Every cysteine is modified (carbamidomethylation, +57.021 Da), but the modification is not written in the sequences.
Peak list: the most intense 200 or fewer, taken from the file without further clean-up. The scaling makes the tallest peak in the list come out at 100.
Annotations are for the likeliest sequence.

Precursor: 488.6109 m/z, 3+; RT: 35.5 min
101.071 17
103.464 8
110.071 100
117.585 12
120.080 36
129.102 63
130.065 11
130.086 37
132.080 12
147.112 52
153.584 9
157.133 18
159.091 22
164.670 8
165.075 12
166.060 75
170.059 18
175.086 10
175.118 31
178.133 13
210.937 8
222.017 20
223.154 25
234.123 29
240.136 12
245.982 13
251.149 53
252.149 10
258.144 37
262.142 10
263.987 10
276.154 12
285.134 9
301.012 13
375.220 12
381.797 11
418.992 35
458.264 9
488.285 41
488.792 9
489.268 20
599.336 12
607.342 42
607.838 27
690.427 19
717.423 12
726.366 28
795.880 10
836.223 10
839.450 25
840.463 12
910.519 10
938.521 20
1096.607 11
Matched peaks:
immonium H	110.071
y1-H2O	129.102
y1-NH3	130.086
y1	147.112
a2	223.154
b2	251.149
y2-H2O	258.144
y2	276.154
y3	375.220
y5-H2O	599.336
y10 2+	607.342
Proposed peptide: IHPTRIEEIVEK
Posterior probability: 0.90
Mods: none
Molecular formula: C65H110N18O20
Mass error: -2.4 ppm
Bond coverage: 4 of 11
Protein match: Ribonuclease Y (rny, A0A0K2GHX4)
Organism: Nitrospira moscoviensis
Measured neutral mass: 1462.811 Da
Order not fixed by the main ion series: I1-H2, P3-I9

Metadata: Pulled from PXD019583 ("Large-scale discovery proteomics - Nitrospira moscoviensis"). The sample under study is from Nitrospira moscoviensis. Conditions of this sample: run type: fraction series; strain: M-1; genome: NZ_CP011801.1; material: cells; medium: NOB mineral salts medium with nitrite; setting: membrane bioreactor, steady state; extract: soluble protein fraction, high pH reversed-phase fractionated; fraction: high pH fraction 8. Peptides were produced with trypsin as the protease. The instrument was Q Exactive.